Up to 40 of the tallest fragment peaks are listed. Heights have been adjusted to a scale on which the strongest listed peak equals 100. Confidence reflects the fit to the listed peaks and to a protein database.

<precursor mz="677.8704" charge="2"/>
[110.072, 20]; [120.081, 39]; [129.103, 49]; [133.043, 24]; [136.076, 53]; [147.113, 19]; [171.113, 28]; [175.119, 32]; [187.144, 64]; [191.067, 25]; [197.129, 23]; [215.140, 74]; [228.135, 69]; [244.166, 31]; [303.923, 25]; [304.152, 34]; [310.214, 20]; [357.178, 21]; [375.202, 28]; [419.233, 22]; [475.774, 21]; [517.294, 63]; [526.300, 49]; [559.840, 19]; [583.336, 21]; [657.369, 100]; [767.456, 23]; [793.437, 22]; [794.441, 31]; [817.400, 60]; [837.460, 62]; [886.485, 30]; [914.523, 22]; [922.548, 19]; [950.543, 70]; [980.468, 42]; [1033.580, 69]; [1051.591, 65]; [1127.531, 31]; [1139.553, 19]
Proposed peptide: GPRPQTSLLTLGD [strong]
Mods: none
Theoretical neutral mass: 1353.7252 Da
Explained intensity: 32%
Bond coverage: 4 of 12
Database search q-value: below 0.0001
Assignments: b9 950.543; b10-H2O 1033.580; b10 1051.591; b10-H2O++ 517.294; b8 837.460; b10++ 526.300; y3 304.152; y2 191.067; b8++ 419.233; b9++ 475.774; a9 922.548
Probable second peptide in the scan: INFYC(+57.02)PGSALGR (2+, m/z 677.83): y1 175.119; b2 228.135; b3 375.202; y7 657.369; y8 817.400; y9 980.468; y10 1127.531

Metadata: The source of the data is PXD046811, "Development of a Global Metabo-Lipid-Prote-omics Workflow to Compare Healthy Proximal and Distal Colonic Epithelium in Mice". Biological source: Mus musculus. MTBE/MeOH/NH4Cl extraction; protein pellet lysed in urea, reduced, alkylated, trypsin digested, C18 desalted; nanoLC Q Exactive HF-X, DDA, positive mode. Sample conditions: genotype: wild type; health: healthy. The peptides come from proteins digested with trypsin. The instrument was Q Exactive HF-X, and the fragmentation method was HCD.